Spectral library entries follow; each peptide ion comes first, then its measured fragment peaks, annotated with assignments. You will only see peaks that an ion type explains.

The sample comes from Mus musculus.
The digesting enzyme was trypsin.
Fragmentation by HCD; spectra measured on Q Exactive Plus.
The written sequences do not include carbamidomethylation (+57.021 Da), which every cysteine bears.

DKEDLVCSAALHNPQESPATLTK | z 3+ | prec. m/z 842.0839
185.165 17 internal LV-CO
187.144 13 internal TL-CO
213.159 21 internal LV
215.139 10 internal TL
226.118 34 b2-H2O
230.149 6 y2-H2O
244.129 21 b2
248.160 24 y2
252.108 14 internal HN
355.160 17 b3-H2O
358.161 10 internal EDL
361.243 10 y3
373.171 22 b3
390.142 5 internal CSAA
462.293 7 y4
488.198 22 b4
536.290 12 y10^2
573.285 7 a5
601.281 19 b5
630.382 28 y6
653.320 5 y12-NH3^2
661.832 8 y12^2
670.319 12 b12^2
672.358 7 a6
700.350 20 b6
717.416 20 y7
727.339 23 b13^2
824.412 7 y16-NH3^2
832.932 10 y16^2
836.412 8 p-NH3^3
846.458 15 y8
912.949 24 y17^2
962.481 13 y18^2
974.511 7 y9
1019.020 8 y19^2
1053.555 9 y10-H2O
1071.567 100 y10
1076.532 12 y20^2
1089.491 13 b10
1141.060 14 y21^2
1185.607 32 y11
1202.574 19 b11
1322.667 16 y12
1339.628 8 b12
1340.636 8 b12 iso1
1453.671 10 b13
Match confidence: 99%

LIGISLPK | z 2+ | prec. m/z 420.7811
70.066 10 P immonium
84.081 6 K-NH3 immonium
86.097 100 L/I immonium
129.102 8 y1-H2O
130.086 4 y1-NH3
143.118 2 internal IG-CO
147.112 7 y1
171.112 2 internal IG
173.128 6 internal IS-CO
199.180 32 a2
201.122 2 internal IS
226.155 3 y2-H2O
227.175 5 b2
240.133 3 internal GIS-H2O
244.165 22 y2
258.144 4 internal GIS
284.196 1 b3
357.249 1 y3
371.229 1 internal IGIS
444.281 2 y4
614.385 18 y6
727.469 3 y7
Match confidence: 99%

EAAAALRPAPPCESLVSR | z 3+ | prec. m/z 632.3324
158.092 14 y1-NH3
173.092 56 a2
173.128 30 internal SL-CO
175.119 68 y1
183.076 25 b2-H2O
183.112 17 internal SL-H2O
185.164 42 internal LV-CO
201.086 32 b2
201.123 25 internal SL
213.159 16 internal LV
217.081 7 internal ES
254.113 26 b3-H2O
272.124 13 b3
325.149 22 b4-H2O
333.190 7 b7-H2O^2
361.220 11 y3
396.186 16 b5-H2O
438.281 11 internal ALRP
474.232 20 y8^2
522.759 73 y9^2
561.336 40 y5
665.376 25 b7-H2O
684.853 17 y12^2
690.370 54 y6
741.401 52 y13^2
776.913 100 y14^2
803.423 14 y15-H2O^2
812.432 72 y15^2
823.480 10 a9
833.463 81 b9-H2O
847.952 88 y16^2
850.403 30 y7
851.479 30 b9
883.464 14 y17^2
947.459 94 y8
1044.504 21 y9
1212.600 32 y11
Match confidence: 99%

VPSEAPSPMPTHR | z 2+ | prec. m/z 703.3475
102.055 6 E immonium
110.071 4 H immonium
169.134 9 a2
175.119 14 y1
197.127 7 b2
266.149 2 b3-H2O
270.106 2 internal SEA-H2O
284.157 3 b3
288.117 3 internal SEA
296.124 9 internal PSE-H2O
314.135 16 internal PSE
369.687 6 y6^2
385.169 28 internal PSEA
395.191 2 b4-H2O
413.204 10 b4
456.244 11 a5
461.729 5 y8^2
466.228 2 b5-H2O
484.242 11 b5
497.247 2 y9^2
510.275 12 y4
596.280 2 y11-H2O^2
653.812 11 y12^2
738.370 20 y6
825.402 11 y7
904.437 3 y8-H2O
905.419 3 y8-NH3
922.453 100 y8
1209.561 20 y11
1306.600 2 y12
Match confidence: 99%

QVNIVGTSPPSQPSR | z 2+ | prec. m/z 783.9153
158.092 4 y1-NH3
175.119 32 y1
186.123 5 internal VN-CO
198.087 5 internal SQ-H2O
200.139 33 a2
210.124 4 b2-H2O
214.118 14 internal VN
216.098 5 internal SQ
226.119 4 internal QP
228.134 30 b2
240.135 4 internal VGT-H2O
258.145 7 internal VGT
324.166 20 b3-H2O
325.149 34 b3-NH3
327.202 16 internal VNI
342.176 38 b3
359.202 13 y3
427.266 7 a4
437.250 13 b4-H2O
438.234 20 b4-NH3
455.259 14 b4
537.300 4 b5-NH3
768.400 64 y7
855.429 30 y8
956.482 12 y9
1013.501 100 y10
1112.569 68 y11
1225.642 14 y12
1339.708 21 y13
Match confidence: 99%